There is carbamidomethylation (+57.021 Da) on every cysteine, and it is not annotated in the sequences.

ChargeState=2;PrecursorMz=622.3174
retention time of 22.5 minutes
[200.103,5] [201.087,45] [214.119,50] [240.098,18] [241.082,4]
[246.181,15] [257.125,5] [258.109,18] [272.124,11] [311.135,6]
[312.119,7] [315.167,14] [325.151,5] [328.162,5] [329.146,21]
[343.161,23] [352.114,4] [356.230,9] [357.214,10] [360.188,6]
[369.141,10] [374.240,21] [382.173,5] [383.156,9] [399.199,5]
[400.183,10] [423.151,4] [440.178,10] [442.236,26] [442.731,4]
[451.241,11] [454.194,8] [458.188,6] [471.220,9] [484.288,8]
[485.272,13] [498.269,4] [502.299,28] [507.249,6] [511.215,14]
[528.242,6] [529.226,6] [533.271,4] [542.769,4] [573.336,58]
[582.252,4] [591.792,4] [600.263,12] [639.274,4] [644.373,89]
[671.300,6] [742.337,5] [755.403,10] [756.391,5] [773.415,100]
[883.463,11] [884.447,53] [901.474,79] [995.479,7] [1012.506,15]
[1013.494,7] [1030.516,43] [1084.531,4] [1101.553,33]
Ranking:
* AAAEQEAAQQVK (confidence 0.99)
Calculated monoisotopic mass: 1242.6204 Da
Precursor mass error: -0.1 ppm
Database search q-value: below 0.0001
From protein: MICOS complex subunit MIC60 (CTHT_0073820, G0SHY5)
Protein positions: 373-384
Neutral mass: 1242.620 Da
Peaks accounted for: {"246.181": "y_2", "374.240": "y_3", "502.299": "y_4", "573.336": "y_5", "644.373": "y_6", "773.415": "y_7", "901.474": "y_8", "451.241": "y_8^2", "1030.516": "y_9", "1101.553": "y_10", "214.119": "b_3", "343.161": "b_4", "471.220": "b_5", "600.263": "b_6", "671.300": "b_7", "742.337": "b_8", "356.230": "y_3-H2O", "357.214": "y_3-NH3", "484.288": "y_4-H2O", "485.272": "y_4-NH3", "755.403": "y_7-H2O", "756.391": "y_7-NH3", "883.463": "y_8-H2O", "884.447": "y_8-NH3", "442.236": "y_8-H2O^2", "442.731": "y_8-NH3^2", "1012.506": "y_9-H2O", "1013.494": "y_9-NH3", "507.249": "y_9-NH3^2", "1084.531": "y_10-NH3", "542.769": "y_10-NH3^2", "325.151": "b_4-H2O", "454.194": "b_5-NH3", "582.252": "b_6-H2O", "315.167": "a_4", "200.103": "internal-AQ", "201.087": "internal-AE", "240.098": "internal-EQ-H2O", "257.125": "internal-QQ", "258.109": "internal-EQ", "272.124": "internal-AAE", "311.135": "internal-AEQ-H2O", "328.162": "internal-AQQ", "329.146": "internal-AEQ", "399.199": "internal-AAQQ", "400.183": "internal-AAEQ", "458.188": "internal-AEQE"}

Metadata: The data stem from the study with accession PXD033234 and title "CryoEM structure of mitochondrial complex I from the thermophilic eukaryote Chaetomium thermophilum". organism=Thermochaetoides thermophila. The sample: material: purified mitochondrial complex I. The proteins were cleaved with trypsin. Setup: Orbitrap Fusion Lumos, HCD.